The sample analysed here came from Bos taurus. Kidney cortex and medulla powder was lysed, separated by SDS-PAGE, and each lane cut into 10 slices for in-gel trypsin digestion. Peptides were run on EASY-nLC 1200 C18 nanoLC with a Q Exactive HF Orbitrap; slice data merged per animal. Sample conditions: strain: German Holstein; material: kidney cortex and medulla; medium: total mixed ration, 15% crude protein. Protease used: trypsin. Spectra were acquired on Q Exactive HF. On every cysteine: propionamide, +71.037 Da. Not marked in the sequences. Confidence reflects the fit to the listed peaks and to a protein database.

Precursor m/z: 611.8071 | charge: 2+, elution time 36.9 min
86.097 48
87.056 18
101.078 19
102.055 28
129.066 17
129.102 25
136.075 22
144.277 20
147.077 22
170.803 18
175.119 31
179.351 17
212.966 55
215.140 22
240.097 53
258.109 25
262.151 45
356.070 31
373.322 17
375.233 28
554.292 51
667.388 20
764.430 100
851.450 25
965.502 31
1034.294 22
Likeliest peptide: no confident match
Precursor neutral mass: 1221.600 Da